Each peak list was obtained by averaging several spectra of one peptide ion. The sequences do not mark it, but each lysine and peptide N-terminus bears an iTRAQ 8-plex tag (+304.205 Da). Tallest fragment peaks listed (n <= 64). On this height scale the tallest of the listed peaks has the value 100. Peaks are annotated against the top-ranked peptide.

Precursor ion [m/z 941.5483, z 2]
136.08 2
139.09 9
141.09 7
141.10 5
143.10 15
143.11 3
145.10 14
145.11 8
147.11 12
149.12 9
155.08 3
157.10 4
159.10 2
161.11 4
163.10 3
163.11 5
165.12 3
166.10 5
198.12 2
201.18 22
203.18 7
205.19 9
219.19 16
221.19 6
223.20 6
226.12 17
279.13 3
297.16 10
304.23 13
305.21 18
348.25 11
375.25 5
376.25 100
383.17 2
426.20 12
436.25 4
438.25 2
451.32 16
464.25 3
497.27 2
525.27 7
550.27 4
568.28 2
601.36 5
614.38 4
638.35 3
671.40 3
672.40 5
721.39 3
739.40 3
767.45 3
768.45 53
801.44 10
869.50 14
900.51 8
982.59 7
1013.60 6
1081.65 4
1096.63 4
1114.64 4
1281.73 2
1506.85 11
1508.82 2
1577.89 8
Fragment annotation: y1+ +K (451.32), y2+ +Y (614.38), y3+ +G (671.40), y4+ +P (768.45), y5+ +T (869.50), y6+ +L (982.59), y7+ +V (1081.65), y9+ +AE (1281.73), y11+ +PQ (1506.85), b1+ +A (376.25), b3+ +PQ (601.36), b4+ +A (672.40), b5+ +E (801.44), b6+ +V (900.51), b7+ +L (1013.60), b8+ +T (1114.64), b8-H2O+ (1096.63), a1+ (348.25), internal-PG (155.08), internal-PQ-CO (198.12), internal-PQ (226.12), internal-PQA (297.16), internal-PQAE (426.20), internal-PQAEV (525.27), internal-PQAEVL (638.35), immonium Y (136.08), tag ion (305.21)
Call: APQAEVLTPGYK
Estimated probability: 0.99
Modified residues: only the fixed ones
Monoisotopic mass: 1881.0821 Da
Explained intensity: 60%
Backbone bonds with an ion: 10 of 11
Residues whose order the peaks leave open: P2-Q3

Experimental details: Source organism: Escherichia coli. Dissociation method: HCD.